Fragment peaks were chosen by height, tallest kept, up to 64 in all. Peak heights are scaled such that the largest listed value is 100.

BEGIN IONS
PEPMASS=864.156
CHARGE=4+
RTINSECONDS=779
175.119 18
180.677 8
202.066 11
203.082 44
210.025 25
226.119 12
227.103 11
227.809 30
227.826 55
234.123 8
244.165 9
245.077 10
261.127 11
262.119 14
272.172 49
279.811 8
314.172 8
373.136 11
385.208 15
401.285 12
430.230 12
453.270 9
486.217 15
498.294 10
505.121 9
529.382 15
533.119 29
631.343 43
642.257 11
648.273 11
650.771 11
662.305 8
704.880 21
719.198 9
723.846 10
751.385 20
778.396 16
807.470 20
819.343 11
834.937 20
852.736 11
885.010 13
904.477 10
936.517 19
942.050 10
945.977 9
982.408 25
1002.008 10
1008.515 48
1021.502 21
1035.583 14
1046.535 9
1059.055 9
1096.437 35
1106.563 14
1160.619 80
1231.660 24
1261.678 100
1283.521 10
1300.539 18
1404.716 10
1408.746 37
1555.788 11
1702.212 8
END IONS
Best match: DGFDGRGNYNFGLDEQLM(ox)FPEVEYDKILR
Probability correct: 99%
Alternative assignments: -
Calculated monoisotopic mass: 3452.5983 Da
Matched intensity: 40%
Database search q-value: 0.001
Annotated peaks: y_1 at 175.119, DEQ internal at 373.136, y_3 at 401.285, LDEQ internal at 486.217, y_4 at 529.382, y_10++ at 631.343, b_12-NH3++ at 642.257, b_6 at 648.273, b_12++ at 650.771, y_11++ at 704.880, y_12++ at 778.396, y_6 at 807.470, b_8 at 819.343, y_13++ at 834.937, y_7 at 936.517, b_9 at 982.408, y_8 at 1035.583, b_10 at 1096.437, y_10 at 1261.678, b_12 at 1300.539, y_11 at 1408.746, y_12 at 1555.788

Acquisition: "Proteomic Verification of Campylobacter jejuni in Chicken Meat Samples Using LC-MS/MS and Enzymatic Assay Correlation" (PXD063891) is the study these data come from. Biological source: Campylobacter jejuni. Experimental condition: material: bacterial colonies isolated from retail chicken meat; medium: selective agar, microaerobic, 37 °C; extract: whole-cell lysate, in-gel trypsin digest. The enzyme used for digestion was trypsin. The instrument used was Orbitrap Exploris 240.